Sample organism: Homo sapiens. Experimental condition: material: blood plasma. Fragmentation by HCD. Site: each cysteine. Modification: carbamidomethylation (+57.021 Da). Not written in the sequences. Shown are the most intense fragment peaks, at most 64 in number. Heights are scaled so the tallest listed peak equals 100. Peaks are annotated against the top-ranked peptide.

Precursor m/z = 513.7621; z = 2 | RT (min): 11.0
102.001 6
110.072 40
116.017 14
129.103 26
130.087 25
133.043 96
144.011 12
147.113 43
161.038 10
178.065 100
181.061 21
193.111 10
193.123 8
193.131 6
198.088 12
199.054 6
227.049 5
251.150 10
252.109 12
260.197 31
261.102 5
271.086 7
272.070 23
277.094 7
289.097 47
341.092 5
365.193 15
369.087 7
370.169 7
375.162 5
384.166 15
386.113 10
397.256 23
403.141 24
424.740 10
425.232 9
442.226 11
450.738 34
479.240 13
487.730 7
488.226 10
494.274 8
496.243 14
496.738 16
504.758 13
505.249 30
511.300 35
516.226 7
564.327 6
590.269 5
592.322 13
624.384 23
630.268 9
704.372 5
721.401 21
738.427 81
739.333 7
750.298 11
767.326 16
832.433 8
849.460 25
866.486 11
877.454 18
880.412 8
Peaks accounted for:
ion	m/z
y1 +K	147.113
y2 +L	260.197
y3 +H	397.256
y4 +N	511.300
y5 +L	624.384
y6 +N	738.427
y7 +Q	866.486
b2 +CQ	289.097
b3 +N	403.141
b4 +L	516.226
b5 +N	630.268
b6 +H	767.326
b6++	384.166
b7 +L	880.412
y1-H2O	129.103
y1-NH3	130.087
y4-NH3	494.274
y6-NH3	721.401
y7-NH3	849.460
y7-NH3++	425.232
b2-H2O	271.086
b2-NH3	272.070
b3-NH3	386.113
b6-NH3	750.298
b6-H2O++	375.162
a1	133.043
a2	261.102
a4	488.226
a6	739.333
p-H2O++	504.758
p-NH3++	505.249
internal-HL	251.150
internal-NH	252.109
internal-LNH	365.193
internal-NLNH	479.240
H immonium	110.072
Peptide matches:
- CQNLNHLK | 99%
Modified residues: only the fixed ones; Molecular formula: C42H71N15O13S; Calculated monoisotopic mass: 1025.5076 Da; Explained intensity: 68%; Bond coverage: 7 of 7; Protein's organism: Homo sapiens; Residues whose order the peaks leave open: none